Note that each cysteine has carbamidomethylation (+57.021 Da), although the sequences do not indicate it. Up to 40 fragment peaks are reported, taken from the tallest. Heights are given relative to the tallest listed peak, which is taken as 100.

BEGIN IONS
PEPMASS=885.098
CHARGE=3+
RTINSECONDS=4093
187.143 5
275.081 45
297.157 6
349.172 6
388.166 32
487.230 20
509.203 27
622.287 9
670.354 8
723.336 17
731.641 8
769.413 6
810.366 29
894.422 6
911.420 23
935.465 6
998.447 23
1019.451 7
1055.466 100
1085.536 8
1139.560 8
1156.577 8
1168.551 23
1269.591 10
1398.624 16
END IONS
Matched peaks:
349.172 → y3
509.203 → y4
622.287 → y5
723.336 → y6
810.366 → y7
911.420 → y8
998.447 → y9
1055.466 → y10
1168.551 → y11
1269.591 → y12
275.081 → b2
388.166 → b3
487.230 → b4
1085.536 → b8
1156.577 → b9
1139.560 → b9-NH3
Proposed peptide: NCLVK[GG]NLEAVETLGSTSTICSDK
Estimated confidence: high
Modifications: a diglycine remnant of ubiquitin on K5; Chemical formula: C108H185N31O42S2; Calculated mass: 2652.2735 Da; Intensity explained: 85%; Bond coverage: 15 of 22; Stretches of unproven order: N1-C2, K5-E8, V10-E11, S21-K23

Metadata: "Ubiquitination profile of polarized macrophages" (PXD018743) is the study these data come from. The biological material was derived from Mus musculus. Conditions of this sample: material: macrophages; treatment: interleukin-4; extract: K-ε-GG ubiquitin remnant peptide enrichment. Cleavage enzyme: trypsin. For these measurements the instrument was Q Exactive and fragmentation was done by HCD.